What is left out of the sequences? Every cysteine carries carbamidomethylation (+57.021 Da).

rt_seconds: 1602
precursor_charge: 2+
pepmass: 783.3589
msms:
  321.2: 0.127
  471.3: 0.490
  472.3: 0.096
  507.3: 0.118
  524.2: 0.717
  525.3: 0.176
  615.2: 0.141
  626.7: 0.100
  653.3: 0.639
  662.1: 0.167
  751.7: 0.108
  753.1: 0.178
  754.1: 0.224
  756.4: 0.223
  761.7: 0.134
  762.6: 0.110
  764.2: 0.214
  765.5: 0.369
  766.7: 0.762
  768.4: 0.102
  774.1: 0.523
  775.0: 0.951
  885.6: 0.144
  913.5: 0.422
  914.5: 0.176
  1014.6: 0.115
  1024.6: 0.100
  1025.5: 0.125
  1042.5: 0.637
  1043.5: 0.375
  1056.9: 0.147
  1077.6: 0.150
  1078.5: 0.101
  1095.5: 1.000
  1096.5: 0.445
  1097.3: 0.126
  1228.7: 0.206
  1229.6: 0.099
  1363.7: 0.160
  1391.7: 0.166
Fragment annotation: y3 (524.2), y4 (653.3), y8 (1095.5), y9++ (626.7), y10++ (662.1), b4 (471.3), b8 (913.5), b9 (1042.5), b10 (1228.7), b11 (1391.7), y2-NH3 (321.2), y3-NH3 (507.3), y8-H2O (1077.6), b9-NH3 (1025.5), a7 (756.4), a11 (1363.7), precursor-H2O++ (774.1), b4 isotope (472.3), y3 isotope (525.3), b8 isotope (914.5), b9 isotope (1043.5), y8 isotope (1096.5), b10 isotope (1229.6)
Best candidate: WGARPSEEEWYR (prob. 0.99)
Elemental formula: C71H96N20O21; Calculated monoisotopic mass: 1564.7059 Da; Precursor error: -1.7 ppm; Bond coverage: 7 of 11; Source protein: Methyltransferase domain-containing protein (Tb10.70.5080, Q38BY6); Residues: 211-222; Protein's organism: Trypanosoma brucei; Order not shown by the fragments: W1-G2, P5-E8

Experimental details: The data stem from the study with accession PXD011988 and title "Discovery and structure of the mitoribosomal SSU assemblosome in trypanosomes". In terms of species, the sample is from Trypanosoma brucei brucei TREU927. Conditions of this sample: strain: TREU927; material: affinity-purified mitoribosomal small subunit assembly intermediate. Enzyme used for proteolysis: trypsin. Spectra were acquired on LTQ Orbitrap Elite. Fragments were measured at unit resolution, so match them within 0.5 m/z.